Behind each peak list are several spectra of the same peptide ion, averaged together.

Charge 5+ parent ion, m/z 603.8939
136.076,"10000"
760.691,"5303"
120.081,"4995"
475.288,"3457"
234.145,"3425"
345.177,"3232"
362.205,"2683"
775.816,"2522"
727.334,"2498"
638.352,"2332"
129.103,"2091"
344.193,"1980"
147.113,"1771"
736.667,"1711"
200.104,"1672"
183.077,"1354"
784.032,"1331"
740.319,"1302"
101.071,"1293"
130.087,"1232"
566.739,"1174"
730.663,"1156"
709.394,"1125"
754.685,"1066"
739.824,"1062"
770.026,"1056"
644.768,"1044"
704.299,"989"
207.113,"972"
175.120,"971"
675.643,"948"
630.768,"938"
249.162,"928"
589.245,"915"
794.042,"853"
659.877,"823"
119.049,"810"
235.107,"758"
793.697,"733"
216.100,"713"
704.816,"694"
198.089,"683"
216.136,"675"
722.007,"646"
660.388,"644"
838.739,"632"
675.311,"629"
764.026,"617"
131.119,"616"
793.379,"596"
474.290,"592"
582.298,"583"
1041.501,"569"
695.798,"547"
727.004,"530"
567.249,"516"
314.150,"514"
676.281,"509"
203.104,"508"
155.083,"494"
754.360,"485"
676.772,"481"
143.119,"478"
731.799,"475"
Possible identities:
1. AQNFEAVAQYQFDFGLRPSVAYLQSK with a potassium ion in place of a proton (+37.956 Da) (unlocalised) 0.90
Species: Escherichia coli
Identified fragments: 136.076 = imm(Y), 120.081 = imm(F), 475.288 = y4, 234.145 = y2, 345.177 = y3-NH3, 362.205 = y3, 638.352 = y5, 129.103 = y1-H2O, 344.193 = y3-H2O, 147.113 = y1, 200.104 = b2, 183.077 = b2-NH3, 101.071 = imm(Q), 130.087 = y1-NH3, 709.394 = y6, 207.113 = internal AY-CO, 659.877 = y12^2, 235.107 = internal AY, 216.100 = internal QS, 198.089 = internal QS-H2O, 216.136 = y2-H2O, 660.388 = y12^2 13C, 474.290 = internal FGLR, 567.249 = internal QYQF, 314.150 = b3

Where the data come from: Sampled organism(s): Escherichia coli. Ions fragmented via HCD.